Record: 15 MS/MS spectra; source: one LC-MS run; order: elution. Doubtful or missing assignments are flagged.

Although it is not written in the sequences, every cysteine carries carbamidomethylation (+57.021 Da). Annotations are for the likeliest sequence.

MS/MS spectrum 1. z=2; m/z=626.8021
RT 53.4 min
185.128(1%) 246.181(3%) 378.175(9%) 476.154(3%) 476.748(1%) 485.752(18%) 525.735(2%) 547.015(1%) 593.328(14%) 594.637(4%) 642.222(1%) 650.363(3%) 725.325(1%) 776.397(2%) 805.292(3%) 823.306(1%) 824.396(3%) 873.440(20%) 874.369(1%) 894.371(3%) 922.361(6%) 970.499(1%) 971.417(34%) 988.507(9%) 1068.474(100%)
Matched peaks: b2 185.128, y2 246.181, int(PPGGS(+79.97)) 476.154, y10-H3PO4++ 485.752, y10-H2O++ 525.735, y5 593.328, y8-H3PO4 776.397, y9-H3PO4 873.440, y8 874.369, y10-H3PO4 970.499, y9 971.417, y10 1068.474
Call: LAPPGGS(+79.97)PSYVK (very likely)

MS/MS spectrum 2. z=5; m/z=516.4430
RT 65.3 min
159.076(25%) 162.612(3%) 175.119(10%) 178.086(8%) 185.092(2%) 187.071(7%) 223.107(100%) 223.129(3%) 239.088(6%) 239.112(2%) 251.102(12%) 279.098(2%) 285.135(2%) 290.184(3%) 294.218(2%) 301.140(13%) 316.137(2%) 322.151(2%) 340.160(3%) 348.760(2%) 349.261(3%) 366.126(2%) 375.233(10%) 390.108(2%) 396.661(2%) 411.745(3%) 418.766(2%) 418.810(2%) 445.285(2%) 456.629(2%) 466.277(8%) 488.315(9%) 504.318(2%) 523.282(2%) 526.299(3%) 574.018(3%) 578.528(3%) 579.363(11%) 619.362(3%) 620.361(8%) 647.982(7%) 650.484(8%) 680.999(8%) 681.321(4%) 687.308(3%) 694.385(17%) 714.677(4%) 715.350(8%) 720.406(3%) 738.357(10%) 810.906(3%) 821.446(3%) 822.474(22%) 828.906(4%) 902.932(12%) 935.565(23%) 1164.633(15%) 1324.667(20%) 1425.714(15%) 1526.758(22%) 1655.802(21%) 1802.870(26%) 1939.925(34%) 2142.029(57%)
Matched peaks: int(DA-CO) 159.076, y1 175.119, int(DA) 187.071, a2 223.107, int(TH) 239.112, b2 251.102, int(YD) 279.098, int(HF) 285.135, y4++ 290.184, int(TTH-H2O) 322.151, int(TTH) 340.160, b3 366.126, int(CND) 390.108, y6++ 411.745, y3 466.277, y4 579.363, y16+++ 680.999, y5 694.385, y17+++ 714.677, y18+++ 738.357, y6 822.474, y7 935.565, y9 1164.633, y10 1324.667, y11 1425.714, y12 1526.758, y13 1655.802, y14 1802.870, y15 1939.925, y17 2142.029
Call: SYDATTHFETTCNDIKDIYKR (near certain)
Probable co-eluting peptide: KLKGAILTTMLVTR, 3+, precursor 515.66. Ions: y3 375.233, y4 488.315, y5 619.362, y6 720.406

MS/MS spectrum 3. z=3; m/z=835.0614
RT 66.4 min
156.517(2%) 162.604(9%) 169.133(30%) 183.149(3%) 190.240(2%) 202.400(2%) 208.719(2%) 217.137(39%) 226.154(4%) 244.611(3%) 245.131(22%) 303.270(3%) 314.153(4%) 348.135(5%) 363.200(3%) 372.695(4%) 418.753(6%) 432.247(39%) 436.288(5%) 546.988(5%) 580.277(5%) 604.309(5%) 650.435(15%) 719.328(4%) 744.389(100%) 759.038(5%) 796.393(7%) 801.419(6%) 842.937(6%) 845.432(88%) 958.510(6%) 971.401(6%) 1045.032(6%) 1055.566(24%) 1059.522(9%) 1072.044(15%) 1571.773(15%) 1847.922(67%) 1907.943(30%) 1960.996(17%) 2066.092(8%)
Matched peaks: a2 217.137, b2 245.131, b3-H2O 314.153, y7++ 372.695, y4 432.247, b5 580.277, y7 744.389, y8 845.432, y9 958.510, y10 1055.566
Call: IMSFTQDKTQTS(+79.97)PITPSQPTSK (likely); IMSFTQDKTQT(+79.97)SPITPSQPTSK (long shot)
Too few site-determining ions to place the modification firmly.

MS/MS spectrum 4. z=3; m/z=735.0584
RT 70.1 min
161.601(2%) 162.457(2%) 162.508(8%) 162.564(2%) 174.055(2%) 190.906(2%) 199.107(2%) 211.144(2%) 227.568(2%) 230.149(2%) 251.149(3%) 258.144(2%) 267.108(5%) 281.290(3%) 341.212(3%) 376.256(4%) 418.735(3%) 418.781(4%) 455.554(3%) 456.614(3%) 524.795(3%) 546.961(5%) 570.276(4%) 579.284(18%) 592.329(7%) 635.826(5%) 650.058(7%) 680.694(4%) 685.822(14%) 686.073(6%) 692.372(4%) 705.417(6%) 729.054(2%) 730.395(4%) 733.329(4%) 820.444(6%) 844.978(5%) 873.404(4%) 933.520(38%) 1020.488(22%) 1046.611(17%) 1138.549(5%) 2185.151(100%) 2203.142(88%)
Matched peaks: y3 376.256, b10-H2O++ 570.276, b10++ 579.284, y5 592.329, b11++ 635.826, b12++ 692.372, y6 705.417, prec-H2O+++ 729.054, y7 820.444, y8 933.520, y9 1046.611
Call: ESGNKEIYVHILDLSETKK (very likely)

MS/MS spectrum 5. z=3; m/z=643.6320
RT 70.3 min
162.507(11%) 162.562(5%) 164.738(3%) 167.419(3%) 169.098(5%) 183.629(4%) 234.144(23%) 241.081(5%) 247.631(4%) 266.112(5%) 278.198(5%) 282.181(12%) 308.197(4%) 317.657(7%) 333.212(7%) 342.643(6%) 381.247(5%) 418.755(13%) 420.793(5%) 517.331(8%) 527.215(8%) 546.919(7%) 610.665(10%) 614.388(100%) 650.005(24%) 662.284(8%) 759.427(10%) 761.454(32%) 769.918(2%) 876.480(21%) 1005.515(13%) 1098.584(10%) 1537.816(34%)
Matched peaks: int(PA) 169.098, y2 234.144, int(PAL) 282.181, y3 333.212, int(PALV) 381.247, y5 517.331, y6 614.388, y7 761.454, y8 876.480, y9 1005.515
Call: KHSS(+79.97)FQEEDFPALVSK (toss-up); KHS(+79.97)SFQEEDFPALVSK (toss-up)
Too few site-determining ions to place the modification firmly.

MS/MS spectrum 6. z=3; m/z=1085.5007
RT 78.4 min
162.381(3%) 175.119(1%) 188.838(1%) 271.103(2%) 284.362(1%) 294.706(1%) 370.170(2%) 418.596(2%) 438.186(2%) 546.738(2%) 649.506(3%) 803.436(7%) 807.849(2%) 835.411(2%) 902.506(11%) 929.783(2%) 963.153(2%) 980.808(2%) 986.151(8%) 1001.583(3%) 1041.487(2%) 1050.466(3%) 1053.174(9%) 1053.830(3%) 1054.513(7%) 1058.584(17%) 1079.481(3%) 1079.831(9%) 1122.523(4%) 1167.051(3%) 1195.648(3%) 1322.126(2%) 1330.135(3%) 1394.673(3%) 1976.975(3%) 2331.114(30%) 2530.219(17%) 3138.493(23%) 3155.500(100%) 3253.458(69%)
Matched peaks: y1 175.119, b3-H3PO4 271.103, b4-H3PO4 370.170, y7 803.436, y8 902.506, y9 1001.583, y10 1058.584, prec-H2O+++ 1079.481, prec-NH3+++ 1079.831, y20++ 1122.523, y11 1195.648, y24++ 1330.135, y21 2331.114
Call: S(+79.97)NSVQQTVSHGYAFSQEEHGVVSQSQVVR (toss-up); SNS(+79.97)VQQTVSHGYAFSQEEHGVVSQSQVVR (toss-up)
Too few site-determining ions to place the modification firmly.

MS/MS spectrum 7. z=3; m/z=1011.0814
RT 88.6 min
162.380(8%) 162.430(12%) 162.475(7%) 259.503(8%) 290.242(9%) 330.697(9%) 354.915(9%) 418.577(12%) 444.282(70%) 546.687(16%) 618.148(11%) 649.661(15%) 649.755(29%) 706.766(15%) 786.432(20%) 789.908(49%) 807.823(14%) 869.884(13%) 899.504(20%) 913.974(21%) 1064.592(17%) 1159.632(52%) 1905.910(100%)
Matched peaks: y4 444.282, b12-H3PO4++ 706.766, y7 786.432, y8 899.504, y10 1159.632
Call: KKQGS(+79.97)IDS(+79.97)DM(+15.99)EDSDCPYIENVPSIK (toss-up); KKQGSIDS(+79.97)DM(+15.99)EDS(+79.97)DCPYIENVPSIK (long shot); KKQGS(+79.97)IDSDM(+15.99)EDS(+79.97)DCPYIENVPSIK (long shot)
Too few site-determining ions to place the modification firmly.

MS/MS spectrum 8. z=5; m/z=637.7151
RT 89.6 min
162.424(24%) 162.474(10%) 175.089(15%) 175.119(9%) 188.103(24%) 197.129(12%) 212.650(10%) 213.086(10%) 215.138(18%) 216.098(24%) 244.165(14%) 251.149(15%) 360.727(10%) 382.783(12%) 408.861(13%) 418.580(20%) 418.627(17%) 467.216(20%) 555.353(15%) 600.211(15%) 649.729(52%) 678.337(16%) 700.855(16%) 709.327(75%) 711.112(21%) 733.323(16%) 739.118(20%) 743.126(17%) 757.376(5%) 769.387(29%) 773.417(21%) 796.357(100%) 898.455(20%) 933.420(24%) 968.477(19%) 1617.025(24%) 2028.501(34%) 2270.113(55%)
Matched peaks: y1 175.119, a2 188.103, b2 216.098, int(HL) 251.149, y8++ 467.216, y6 709.327, y19+++ 757.376, y13++ 769.387, y7 796.357, y8 933.420, y19 2270.113
Call: NTELEQLSHTEDHLHLLQIHSSLCSSR (very likely)

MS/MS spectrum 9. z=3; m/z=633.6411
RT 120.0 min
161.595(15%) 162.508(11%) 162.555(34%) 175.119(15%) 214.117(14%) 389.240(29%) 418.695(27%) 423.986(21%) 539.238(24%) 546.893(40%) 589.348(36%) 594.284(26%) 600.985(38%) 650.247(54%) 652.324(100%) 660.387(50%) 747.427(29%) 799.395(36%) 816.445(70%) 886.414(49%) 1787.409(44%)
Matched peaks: b2 214.117, y3 389.240, b5 539.238, y5 589.348, prec-H3PO4+++ 600.985, b6 652.324, y6 660.387, y7 747.427, b7 799.395, y8-H3PO4 816.445, b8 886.414
Call: VNMHGIFSVS(+79.97)SASLIEK (very likely)

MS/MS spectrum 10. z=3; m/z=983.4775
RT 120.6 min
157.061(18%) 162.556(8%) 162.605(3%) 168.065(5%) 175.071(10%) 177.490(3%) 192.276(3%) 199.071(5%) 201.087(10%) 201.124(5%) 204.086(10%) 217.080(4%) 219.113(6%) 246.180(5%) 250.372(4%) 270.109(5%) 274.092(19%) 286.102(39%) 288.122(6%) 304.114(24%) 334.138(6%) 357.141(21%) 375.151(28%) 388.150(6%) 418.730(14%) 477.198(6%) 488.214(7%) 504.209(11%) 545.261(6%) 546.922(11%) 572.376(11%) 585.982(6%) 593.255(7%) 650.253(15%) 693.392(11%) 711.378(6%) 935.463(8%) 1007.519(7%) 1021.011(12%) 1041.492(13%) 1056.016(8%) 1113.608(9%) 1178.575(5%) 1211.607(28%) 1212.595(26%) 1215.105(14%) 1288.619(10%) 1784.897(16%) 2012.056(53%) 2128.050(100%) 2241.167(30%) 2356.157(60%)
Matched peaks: b2-H2O 157.061, b2 175.071, int(SE-H2O) 199.071, int(EA) 201.087, int(IS) 201.124, int(SE) 217.080, int(AF) 219.113, y2 246.180, b3-H2O 286.102, b3 304.114, int(FAD) 334.138, b4-H2O 357.141, b4 375.151, b5-H2O 504.209, y5 572.376, b6 593.255, y19++ 1021.011, y9 1041.492, y20-NH3++ 1056.016, y22++ 1178.575, y11 1211.607, y20 2128.050, y22 2356.157
Call: SSEAFADISSAVTTEQIGLSQSS(+79.97)PTKVK (likely); SSEAFADISSAVTTEQIGLSQS(+79.97)SPTKVK (long shot); SSEAFADISSAVTTEQIGLS(+79.97)QSSPTKVK (long shot)
Too few site-determining ions to place the modification firmly.

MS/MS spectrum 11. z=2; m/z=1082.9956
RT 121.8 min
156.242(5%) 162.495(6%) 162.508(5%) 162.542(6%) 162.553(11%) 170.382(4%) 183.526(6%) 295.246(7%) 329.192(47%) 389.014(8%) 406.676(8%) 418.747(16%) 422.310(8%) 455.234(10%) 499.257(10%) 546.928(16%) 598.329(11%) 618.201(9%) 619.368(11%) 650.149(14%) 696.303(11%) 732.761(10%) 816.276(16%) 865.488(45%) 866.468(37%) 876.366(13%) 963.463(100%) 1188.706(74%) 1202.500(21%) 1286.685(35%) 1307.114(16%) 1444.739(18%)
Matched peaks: y3 329.192, y5-H3PO4 499.257, y6-H3PO4 598.329, y6 696.303, y9-H3PO4 865.488, y9 963.463, y12-H3PO4 1188.706, y12 1286.685
Call: DQCAQM(+15.99)EPLLPAVVTS(+79.97)PGR (very likely)

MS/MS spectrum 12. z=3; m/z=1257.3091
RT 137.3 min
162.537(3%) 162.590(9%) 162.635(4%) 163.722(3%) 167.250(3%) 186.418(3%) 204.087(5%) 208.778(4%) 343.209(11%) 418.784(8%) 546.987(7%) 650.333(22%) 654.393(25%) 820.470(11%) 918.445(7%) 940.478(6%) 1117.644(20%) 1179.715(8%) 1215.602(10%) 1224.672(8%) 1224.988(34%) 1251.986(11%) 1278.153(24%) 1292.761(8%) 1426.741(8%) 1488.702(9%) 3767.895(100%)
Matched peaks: y3 343.209, y6 654.393, y8-H3PO4 820.470, y8 918.445, y11-H3PO4 1117.644, b11 1179.715, y11 1215.602, b23++ 1278.153, b26++ 1426.741
Call: TRPVLVESVVVLEEEDETTKATEPSLPS(+79.97)PLTPAR (toss-up)

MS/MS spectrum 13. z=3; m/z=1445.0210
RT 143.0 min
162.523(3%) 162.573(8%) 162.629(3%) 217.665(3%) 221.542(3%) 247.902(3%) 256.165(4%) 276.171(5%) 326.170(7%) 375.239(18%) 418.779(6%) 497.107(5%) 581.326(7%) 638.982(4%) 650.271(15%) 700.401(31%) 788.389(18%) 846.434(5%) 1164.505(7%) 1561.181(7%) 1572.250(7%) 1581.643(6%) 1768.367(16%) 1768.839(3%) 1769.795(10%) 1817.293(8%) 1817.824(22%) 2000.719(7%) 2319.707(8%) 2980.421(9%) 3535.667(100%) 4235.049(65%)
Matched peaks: b2 276.171, int(PLD) 326.170, b3 375.239, b6 700.401, y7 788.389, y32-H3PO4 3535.667
Call: FKVPLDPS(+79.97)PLPSDITPSLTIKEESEEEEELDEGGLEQR (long shot); FKVPLDPSPLPSDIT(+79.97)PSLTIKEESEEEEELDEGGLEQR (long shot); FKVPLDPSPLPSDITPSLTIKEES(+79.97)EEEEELDEGGLEQR (long shot); FKVPLDPSPLPS(+79.97)DITPSLTIKEESEEEEELDEGGLEQR (long shot)
Too few site-determining ions to place the modification firmly.

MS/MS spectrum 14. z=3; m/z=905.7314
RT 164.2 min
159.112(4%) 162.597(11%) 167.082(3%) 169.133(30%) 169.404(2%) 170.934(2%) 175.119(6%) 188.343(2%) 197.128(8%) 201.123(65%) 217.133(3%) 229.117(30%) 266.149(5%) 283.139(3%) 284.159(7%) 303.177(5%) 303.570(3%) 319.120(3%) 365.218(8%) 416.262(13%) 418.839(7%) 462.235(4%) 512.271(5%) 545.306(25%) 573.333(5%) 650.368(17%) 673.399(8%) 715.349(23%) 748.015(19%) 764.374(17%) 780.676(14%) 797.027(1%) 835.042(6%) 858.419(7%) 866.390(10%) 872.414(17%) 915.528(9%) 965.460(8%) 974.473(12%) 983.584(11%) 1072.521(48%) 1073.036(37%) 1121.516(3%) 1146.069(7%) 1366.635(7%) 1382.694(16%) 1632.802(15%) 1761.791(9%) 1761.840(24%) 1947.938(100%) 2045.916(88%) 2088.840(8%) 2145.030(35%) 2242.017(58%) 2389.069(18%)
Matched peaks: y1 175.119, a2 201.123, b2 229.117, int(PVS-H2O) 266.149, int(PVS) 284.159, y2 303.177, y3 416.262, int(PVSVE) 512.271, y4 545.306, y5 673.399, y19+++ 780.676, y7 915.528, b9 974.473, y19-H3PO4++ 1121.516, y17-H3PO4 2045.916, y19-H3PO4 2242.017, y20-H3PO4 2389.069
Call: DIFPVSVESYS(+79.97)S(+79.97)AEEELKEIQR (long shot); DIFPVSVES(+79.97)YSS(+79.97)AEEELKEIQR (long shot); DIFPVS(+79.97)VESYSS(+79.97)AEEELKEIQR (long shot); DIFPVS(+79.97)VESYS(+79.97)SAEEELKEIQR (long shot)
Too few site-determining ions to place the modification firmly.

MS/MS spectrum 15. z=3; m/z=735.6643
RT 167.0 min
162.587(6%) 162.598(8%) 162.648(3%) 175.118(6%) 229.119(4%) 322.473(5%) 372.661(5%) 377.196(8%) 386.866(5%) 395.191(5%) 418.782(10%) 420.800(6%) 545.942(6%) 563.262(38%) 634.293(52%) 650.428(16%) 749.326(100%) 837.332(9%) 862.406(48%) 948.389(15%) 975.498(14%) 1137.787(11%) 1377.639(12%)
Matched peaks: y1 175.118, int(ID) 229.119, y3 377.196, y5 563.262, y6 634.293, y7 749.326, y8 862.406, b9-H3PO4 948.389, y9 975.498
Call: ELSEESS(+79.97)FGLALIDAGEAMR (long shot); ELSEES(+79.97)SFGLALIDAGEAMR (long shot); ELS(+79.97)EESSFGLALIDAGEAMR (long shot)
Too few site-determining ions to place the modification firmly.

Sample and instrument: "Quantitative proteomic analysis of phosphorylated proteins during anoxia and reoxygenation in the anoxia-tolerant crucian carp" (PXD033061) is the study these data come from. The sample comes from Carassius carassius. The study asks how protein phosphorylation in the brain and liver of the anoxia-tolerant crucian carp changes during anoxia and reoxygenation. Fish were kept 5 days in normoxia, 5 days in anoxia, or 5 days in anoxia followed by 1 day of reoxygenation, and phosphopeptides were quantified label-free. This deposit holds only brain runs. Digest: trypsin. Analysis was carried out on Q Exactive.